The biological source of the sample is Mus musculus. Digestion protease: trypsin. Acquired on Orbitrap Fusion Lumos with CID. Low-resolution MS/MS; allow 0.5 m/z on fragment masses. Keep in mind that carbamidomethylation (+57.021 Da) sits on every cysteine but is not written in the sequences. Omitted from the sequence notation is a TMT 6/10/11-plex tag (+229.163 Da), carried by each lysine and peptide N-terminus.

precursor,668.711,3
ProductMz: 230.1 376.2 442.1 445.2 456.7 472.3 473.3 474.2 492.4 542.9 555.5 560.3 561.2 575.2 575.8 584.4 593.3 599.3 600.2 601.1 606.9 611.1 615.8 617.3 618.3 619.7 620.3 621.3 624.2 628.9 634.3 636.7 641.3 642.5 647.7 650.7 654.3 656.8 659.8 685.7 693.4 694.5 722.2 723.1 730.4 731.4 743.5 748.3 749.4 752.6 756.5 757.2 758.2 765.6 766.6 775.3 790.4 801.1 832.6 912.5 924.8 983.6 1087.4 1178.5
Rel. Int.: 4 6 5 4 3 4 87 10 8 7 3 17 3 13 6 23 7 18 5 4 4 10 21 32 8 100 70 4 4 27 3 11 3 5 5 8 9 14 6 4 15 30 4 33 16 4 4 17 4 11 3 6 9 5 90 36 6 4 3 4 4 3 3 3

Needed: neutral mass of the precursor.
The expression (m/z − 1.00728) × 3 evaluates to 2003.111 Da.

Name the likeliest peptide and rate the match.
SQPVSAIATTAMGSPK (firm)

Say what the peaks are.
b11-H2O 2+ (619.7), b14 2+ (766.6), y2 (473.3), b13 2+ (723.1), y4 (617.3), b12 2+ (694.5), b11 2+ (628.9), b10-H2O 2+ (584.4), y4-H2O (599.3), y5 (748.3), y3 (560.3), y5-H2O (730.4), y2 M+1 (474.2), y4 M+1 (618.3), b8 2+ (492.4), b9 2+ (542.9), b10 2+ (593.3), y1 (376.2), y4-H2O M+1 (600.2), b2 (445.2), b7 (912.5), y5 M+1 (749.4), b4-NH3 (624.2), y3 M+1 (561.2), b8 (983.6), b4 (641.3)

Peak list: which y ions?
y1, y2, y3, y4 and y5.

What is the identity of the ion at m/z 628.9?
The ion at m/z 628.9 is b11 2+, corresponding to the first 11 residues (SQPVSAIATTA), charge 2+.

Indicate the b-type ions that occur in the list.
b2, b4, b7, b8, b9, b10, b11, b12, b13 and b14.

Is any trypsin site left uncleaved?
The peptide contains none.